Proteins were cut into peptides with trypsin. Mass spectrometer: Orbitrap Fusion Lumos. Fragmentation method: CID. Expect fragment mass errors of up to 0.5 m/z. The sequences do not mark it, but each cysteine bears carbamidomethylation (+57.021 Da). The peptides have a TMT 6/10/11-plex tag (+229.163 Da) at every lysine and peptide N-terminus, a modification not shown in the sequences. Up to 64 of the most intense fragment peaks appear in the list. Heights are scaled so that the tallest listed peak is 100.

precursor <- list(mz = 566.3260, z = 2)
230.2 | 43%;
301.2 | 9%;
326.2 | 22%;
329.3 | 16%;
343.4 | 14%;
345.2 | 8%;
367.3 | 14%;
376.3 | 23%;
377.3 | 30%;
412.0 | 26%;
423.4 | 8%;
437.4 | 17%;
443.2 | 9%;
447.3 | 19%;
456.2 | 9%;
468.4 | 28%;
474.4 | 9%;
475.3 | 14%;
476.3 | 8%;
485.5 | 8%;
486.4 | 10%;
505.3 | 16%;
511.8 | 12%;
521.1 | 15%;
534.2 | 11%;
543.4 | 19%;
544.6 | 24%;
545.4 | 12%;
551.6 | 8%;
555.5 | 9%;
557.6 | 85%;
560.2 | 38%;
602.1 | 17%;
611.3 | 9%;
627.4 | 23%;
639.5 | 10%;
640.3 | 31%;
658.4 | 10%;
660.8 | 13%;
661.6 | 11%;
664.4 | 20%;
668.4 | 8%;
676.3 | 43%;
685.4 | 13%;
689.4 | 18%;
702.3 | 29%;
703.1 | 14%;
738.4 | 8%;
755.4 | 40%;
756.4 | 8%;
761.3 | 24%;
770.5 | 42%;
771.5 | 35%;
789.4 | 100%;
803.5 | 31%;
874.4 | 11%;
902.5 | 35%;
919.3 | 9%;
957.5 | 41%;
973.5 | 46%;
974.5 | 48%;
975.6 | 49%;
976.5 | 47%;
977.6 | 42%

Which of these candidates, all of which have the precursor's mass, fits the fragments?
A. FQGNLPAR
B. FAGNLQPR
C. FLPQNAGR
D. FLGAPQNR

Choice A, FQGNLPAR. Matched b and y ions per candidate: 9 for A, 5 for B, 4 for C and 3 for D.

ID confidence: highly likely
Ion assignments: 326.2 [y3-NH3]; 377.3 [b1]; 456.2 [y4]; 505.3 [b2]; 534.2 [a3]; 557.6 [parent-H2O(2+)]; 627.4 [y6]; 658.4 [b4-H2O]; 676.3 [b4]; 738.4 [y7-NH3]; 755.4 [y7]; 756.4 [y7 isotope]; 789.4 [b5]; 957.5 [b7]